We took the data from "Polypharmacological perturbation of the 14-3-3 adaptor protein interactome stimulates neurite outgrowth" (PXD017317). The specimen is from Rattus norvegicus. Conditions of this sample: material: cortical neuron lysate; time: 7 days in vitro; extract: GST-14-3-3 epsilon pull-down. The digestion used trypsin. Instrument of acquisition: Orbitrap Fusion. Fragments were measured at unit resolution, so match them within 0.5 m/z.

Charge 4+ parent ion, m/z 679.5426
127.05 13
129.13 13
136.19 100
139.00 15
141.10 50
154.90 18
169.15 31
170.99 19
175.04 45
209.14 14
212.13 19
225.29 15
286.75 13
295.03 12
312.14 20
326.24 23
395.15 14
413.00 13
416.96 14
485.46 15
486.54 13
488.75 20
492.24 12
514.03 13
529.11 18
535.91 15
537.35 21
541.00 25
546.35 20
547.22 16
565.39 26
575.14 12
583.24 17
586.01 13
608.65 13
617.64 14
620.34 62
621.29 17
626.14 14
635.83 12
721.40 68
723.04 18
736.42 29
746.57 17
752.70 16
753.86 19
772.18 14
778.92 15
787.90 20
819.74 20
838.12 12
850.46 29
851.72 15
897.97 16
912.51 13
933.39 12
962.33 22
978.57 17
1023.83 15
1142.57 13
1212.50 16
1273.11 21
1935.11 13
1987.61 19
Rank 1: APGGGGSTSDSTYAHGNGYQETGGGHHR
Probability correct: 90%
Explained intensity: 42% | Cleavages seen: 10 of 27 | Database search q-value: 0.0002 | From protein: E3 ubiquitin-protein ligase ZNRF1 (Znrf1, A0A8I5ZUZ1) | Location: 85-112 | Measured neutral mass: 2714.141 Da | Order not fixed by the main ion series: A1-P2, G3-A14, H15-G18
Ion assignments:
127.05 13 ?
129.13 13 ?
136.19 100 Imm-Y
139.00 15 ?
141.10 50 a2+
154.90 18 ?
169.15 31 b2+
170.99 19 ?
175.04 45 y1+
209.14 14 ?
212.13 19 ?
225.29 15 y3++
286.75 13 ?
295.03 12 ?
312.14 20 y2+
326.24 23 ?
395.15 14 ?
413.00 13 ?
416.96 14 ?
485.46 15 ?
486.54 13 ?
488.75 20 ?
492.24 12 ?
514.03 13 ?
529.11 18 ?
535.91 15 ?
537.35 21 ?
541.00 25 ?
546.35 20 y5-NH3+
547.22 16 ?
565.39 26 ?
575.14 12 ?
583.24 17 ?
586.01 13 ?
608.65 13 ?
617.64 14 ?
620.34 62 y6+
621.29 17 y6+ isotope
626.14 14 ?
635.83 12 ?
721.40 68 y7+
723.04 18 ?
736.42 29 ?
746.57 17 ?
752.70 16 ?
753.86 19 y14++
772.18 14 ?
778.92 15 b18-H2O++
787.90 20 b18++
819.74 20 ?
838.12 12 ?
850.46 29 y8+
851.72 15 ?
897.97 16 ?
912.51 13 y17-H2O++
933.39 12 b20++
962.33 22 ?
978.57 17 y9+
1023.83 15 ?
1142.57 13 ?
1212.50 16 ?
1273.11 21 ?
1935.11 13 ?
1987.61 19 ?